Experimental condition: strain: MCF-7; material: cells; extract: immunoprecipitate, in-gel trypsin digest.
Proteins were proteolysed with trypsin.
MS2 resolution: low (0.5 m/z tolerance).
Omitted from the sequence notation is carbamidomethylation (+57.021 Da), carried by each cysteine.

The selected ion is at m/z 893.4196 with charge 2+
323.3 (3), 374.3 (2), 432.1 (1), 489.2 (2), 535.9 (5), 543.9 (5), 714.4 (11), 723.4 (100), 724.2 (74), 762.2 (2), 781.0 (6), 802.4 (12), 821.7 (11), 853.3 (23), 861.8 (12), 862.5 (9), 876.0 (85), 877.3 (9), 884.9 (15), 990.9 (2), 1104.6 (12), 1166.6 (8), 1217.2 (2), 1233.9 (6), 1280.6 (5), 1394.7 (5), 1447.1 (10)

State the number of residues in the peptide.
It has 15 residues.

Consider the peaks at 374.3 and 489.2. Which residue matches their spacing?
Spacing 114.9 -> aspartate (D), residue mass 115.0.

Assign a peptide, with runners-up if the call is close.
- QPDPDENKPM[+15.9949]EDKVK, 99%

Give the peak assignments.
y(12)++ = 723.4, y(9) = 1104.6, y(12)-H2O++ = 714.4, y(7) = 862.5, y(10) = 1233.9, y(13)++ = 781.0, b(11)-NH3 = 1280.6, y(9)-H2O++ = 543.9, b(12)-H2O = 1394.7, b(3)-H2O = 323.3, y(4) = 489.2, y(3) = 374.3

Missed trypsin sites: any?
The missed-cleavage count is 1, with no cut after K13.

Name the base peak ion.
For m/z 723.4, the assignment is y(12)++: the last 12 residues (PDENKPMEDKVK), charge 2+.

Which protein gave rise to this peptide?
Calpastatin (CAST, P20810), residues 582 to 596.